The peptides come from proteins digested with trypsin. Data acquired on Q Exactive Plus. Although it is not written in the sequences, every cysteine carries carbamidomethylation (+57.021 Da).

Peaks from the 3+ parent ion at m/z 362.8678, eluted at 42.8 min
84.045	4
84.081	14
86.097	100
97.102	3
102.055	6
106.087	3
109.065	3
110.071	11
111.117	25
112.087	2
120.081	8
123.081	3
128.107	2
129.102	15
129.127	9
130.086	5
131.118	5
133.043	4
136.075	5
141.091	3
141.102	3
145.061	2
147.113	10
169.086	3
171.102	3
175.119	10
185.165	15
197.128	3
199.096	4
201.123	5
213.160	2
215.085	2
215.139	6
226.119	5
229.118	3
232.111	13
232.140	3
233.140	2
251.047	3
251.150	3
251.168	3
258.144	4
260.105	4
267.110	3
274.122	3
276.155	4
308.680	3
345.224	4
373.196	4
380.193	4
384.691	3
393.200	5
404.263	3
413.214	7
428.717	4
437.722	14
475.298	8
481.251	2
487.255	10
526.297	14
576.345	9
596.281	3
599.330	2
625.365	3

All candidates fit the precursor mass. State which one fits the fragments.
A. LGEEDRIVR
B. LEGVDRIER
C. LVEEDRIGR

Select C (LVEEDRIGR). Per candidate, the matched b and y ions number 2 for A, 2 for B and 9 for C.

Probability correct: 0.99
Matched peaks: 86.097 (L/I immonium); 185.165 (a2); 437.722 (y7^2); 487.255 (y8^2); 175.119 (y1); 102.055 (E immonium); 84.045 (E-H2O immonium); 345.224 (y3); 428.717 (y7-H2O^2); 373.196 (y6^2); 232.140 (y2); 251.168 (y4^2); 308.680 (y5^2); 213.160 (b2); 112.087 (R-NH3 immonium); 599.330 (y5-NH3)